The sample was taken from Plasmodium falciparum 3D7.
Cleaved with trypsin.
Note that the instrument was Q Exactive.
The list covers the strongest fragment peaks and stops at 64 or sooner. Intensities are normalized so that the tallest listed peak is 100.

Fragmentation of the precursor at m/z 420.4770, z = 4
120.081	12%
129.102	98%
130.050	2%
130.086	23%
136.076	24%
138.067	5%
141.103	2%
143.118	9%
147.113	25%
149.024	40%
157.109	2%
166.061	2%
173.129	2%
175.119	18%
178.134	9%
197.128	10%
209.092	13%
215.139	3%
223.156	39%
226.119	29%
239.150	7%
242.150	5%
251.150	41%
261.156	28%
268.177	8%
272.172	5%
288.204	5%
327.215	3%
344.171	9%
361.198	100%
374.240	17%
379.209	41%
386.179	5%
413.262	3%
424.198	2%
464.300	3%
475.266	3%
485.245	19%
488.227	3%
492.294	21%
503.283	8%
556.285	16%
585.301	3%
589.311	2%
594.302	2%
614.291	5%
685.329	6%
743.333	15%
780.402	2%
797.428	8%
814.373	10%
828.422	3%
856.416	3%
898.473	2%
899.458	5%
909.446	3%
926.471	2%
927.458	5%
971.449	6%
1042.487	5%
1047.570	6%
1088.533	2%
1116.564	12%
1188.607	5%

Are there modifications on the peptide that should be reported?
Nope.

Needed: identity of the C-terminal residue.
The residue is lysine (K).

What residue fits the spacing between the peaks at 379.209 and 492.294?
The gap amounts to 113.085; the matching residue is leucine or isoleucine (L/I) at residue mass 113.084.

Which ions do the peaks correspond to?
129.10  y1-18
130.09  y1-17
147.11  y1
223.16  a2
242.15  IQ internal
251.15  b2
261.16  y2
327.22  AVR internal
361.20  b3-18
374.24  y3
379.21  b3
386.18  RND internal
464.30  a4
475.27  b4-17
485.25  VRND internal
492.29  b4
503.28  y4
585.30  y10-18(2+)
594.30  y10(2+)
1047.57  b9
1116.56  y9

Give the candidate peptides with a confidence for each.
* HIQLAVRNDEELNK [strong, 90%]
* HLQLAVRNDEELNK [very weak, 10%]

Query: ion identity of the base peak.
Assignment for m/z 361.198: b3-18, i.e. the first 3 residues (HIQ), charge 1+ after loss of water.

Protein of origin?
Histone H2A (P40282), residues 83 to 96.